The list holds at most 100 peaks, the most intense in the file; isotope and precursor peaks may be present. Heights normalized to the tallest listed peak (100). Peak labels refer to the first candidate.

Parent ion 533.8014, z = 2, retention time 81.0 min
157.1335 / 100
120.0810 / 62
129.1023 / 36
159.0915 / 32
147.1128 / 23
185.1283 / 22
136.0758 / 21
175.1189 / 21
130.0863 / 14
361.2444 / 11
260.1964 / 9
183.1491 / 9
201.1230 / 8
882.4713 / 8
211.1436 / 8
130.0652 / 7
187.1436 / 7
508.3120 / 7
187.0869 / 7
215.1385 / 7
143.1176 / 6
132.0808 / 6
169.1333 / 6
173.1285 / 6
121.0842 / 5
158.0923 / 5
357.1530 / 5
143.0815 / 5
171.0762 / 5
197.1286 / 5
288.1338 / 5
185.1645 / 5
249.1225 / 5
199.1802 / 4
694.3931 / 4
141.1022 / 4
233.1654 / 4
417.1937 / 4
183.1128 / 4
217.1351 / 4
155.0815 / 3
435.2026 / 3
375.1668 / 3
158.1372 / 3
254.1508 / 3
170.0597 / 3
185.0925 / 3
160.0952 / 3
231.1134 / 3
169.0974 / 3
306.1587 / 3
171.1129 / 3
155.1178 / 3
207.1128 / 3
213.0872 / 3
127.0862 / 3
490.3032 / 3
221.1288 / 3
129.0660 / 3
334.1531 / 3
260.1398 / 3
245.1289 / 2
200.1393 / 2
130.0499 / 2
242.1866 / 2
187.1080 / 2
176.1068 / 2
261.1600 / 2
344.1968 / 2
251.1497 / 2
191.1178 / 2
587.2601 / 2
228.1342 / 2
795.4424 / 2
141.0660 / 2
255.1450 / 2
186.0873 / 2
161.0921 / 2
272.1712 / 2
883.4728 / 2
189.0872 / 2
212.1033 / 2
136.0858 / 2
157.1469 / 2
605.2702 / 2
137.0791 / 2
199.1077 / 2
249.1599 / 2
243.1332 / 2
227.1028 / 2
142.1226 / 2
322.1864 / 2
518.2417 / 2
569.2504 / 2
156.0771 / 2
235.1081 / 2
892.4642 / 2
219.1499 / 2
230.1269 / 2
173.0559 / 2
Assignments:
147.1128 → y_1
260.1964 → y_2
361.2444 → y_3
508.3120 → y_4
694.3931 → y_5
795.4424 → y_6
882.4713 → y_7
185.1283 → b_2
129.1023 → y_1-H2O
130.0863 → y_1-NH3
242.1866 → y_2-H2O
490.3032 → y_4-H2O
254.1508 → b_3-H2O
157.1335 → a_2
161.0921 → internal ST-CO
171.0762 → internal ST-H2O
173.1285 → internal LS-CO
183.1128 → internal LS-H2O
187.1436 → internal TL-CO
189.0872 → internal ST
197.1286 → internal TL-H2O
201.1230 → internal LS
215.1385 → internal TL
221.1288 → internal FT-CO
231.1134 → internal FT-H2O
249.1225 → internal FT
260.1398 → internal TW-CO
288.1338 → internal TW
306.1587 → internal WF-CO
334.1531 → internal WF
357.1530 → internal STW-H2O
375.1668 → internal STW
417.1937 → internal TWF-H2O
435.2026 → internal TWF
120.0810 → Imm-F
159.0915 → Imm-W
121.0842 → Imm-F isotope
158.1372 → a_2 isotope
160.0952 → Imm-W isotope
883.4728 → y_7 isotope
Suggested sequence: ALSTWFTLK (0.99)
Mods: none
Chemical formula: C52H79N11O13
Calculated monoisotopic mass: 1065.5859 Da
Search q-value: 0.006
Stretches of unproven order: A1-L2

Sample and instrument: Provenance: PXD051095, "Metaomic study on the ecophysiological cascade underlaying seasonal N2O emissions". The digestion used trypsin. The spectra come from Q Exactive Plus, and fragmentation was by HCD.